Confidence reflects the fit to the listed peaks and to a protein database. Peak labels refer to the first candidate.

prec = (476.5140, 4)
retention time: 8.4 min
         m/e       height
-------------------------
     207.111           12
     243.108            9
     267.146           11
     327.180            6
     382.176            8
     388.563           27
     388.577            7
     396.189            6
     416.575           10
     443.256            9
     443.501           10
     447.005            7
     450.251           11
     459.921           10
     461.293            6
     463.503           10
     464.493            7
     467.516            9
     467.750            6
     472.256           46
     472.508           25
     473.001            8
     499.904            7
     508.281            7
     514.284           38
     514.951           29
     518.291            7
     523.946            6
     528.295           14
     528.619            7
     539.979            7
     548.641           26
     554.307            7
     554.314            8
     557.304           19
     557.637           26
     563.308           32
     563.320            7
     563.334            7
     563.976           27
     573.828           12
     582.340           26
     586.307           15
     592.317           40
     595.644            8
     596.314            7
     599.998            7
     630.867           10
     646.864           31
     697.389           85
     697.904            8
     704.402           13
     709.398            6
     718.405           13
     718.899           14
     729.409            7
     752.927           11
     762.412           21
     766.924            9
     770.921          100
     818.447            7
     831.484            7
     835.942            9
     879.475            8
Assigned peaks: y2 +HS = 243.108; y4^2 +AV = 207.111; y8 = 879.475; y9^2 +R = 518.291; y10^2 +K = 582.340; y10^3 = 388.563; y11^2 +E = 646.864; y12^2 +T = 697.389; y13^2 +F = 770.921; y13^3 = 514.284; y14^3 +F = 563.308; y15^3 +S = 592.317; b14^3 = 554.314; b15^3 +H = 599.998; y10-NH3^2 = 573.828; y13-NH3^2 = 762.412; y14-NH3^2 = 835.942; p-NH3^4 = 472.256; SFF internal = 382.176; FFT internal = 396.189; p-NH3^4 M+1 = 472.508
Ranking:
1) KSFFTEKRPVNRAVHS (0.99)
Theoretical neutral mass: 1902.0224 Da
Protein match: Transmembrane emp24 domain-containing protein 3 (Tmed3, Q78IS1)
Residues whose order the peaks leave open: P9-R12, A13-V14

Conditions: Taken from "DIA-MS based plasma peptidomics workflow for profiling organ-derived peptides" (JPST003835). The specimen is from Mus musculus. Recorded for this sample: material: pancreas; extract: endogenous peptide extract. Digestion enzyme: none used. The peptides were measured on timsTOF HT.